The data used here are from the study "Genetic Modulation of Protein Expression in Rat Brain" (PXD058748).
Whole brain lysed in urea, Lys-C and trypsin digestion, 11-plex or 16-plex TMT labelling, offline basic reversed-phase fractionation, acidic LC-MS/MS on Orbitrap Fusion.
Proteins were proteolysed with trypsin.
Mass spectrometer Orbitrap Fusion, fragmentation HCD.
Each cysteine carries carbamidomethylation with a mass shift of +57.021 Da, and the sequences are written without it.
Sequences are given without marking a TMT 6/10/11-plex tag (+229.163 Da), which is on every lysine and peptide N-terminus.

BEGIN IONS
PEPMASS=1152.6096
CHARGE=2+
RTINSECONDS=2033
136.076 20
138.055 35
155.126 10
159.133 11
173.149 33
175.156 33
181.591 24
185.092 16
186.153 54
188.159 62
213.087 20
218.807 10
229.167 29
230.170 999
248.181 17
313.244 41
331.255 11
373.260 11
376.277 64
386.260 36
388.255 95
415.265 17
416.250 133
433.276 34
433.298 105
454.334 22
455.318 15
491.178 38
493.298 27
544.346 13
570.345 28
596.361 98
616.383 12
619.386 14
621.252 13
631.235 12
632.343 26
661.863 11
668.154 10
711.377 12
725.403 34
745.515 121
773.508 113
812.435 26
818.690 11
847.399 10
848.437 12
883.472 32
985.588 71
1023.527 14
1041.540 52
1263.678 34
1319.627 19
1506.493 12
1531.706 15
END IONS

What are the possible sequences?
1) WKPDYDSAASEYGK - 99%

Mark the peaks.
376.277 = y1 | 433.298 = y2 | 596.361 = y3 | 725.403 = y4 | 812.435 = y5 | 883.472 = y6 | 1041.540 = y8 | 1319.627 = y10 | 1531.706 = y12 | 416.250 = b1 | 773.508 = b2 | 985.588 = b4 | 1263.678 = b6 | 711.377 = b8^2 | 1023.527 = y8-H2O | 388.255 = a1 | 745.515 = a2 | 491.178 = internal PDYD | 570.345 = internal KPD | 136.076 = imm(Y) | 230.170 = whole tag

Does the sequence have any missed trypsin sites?
No missed cleavages.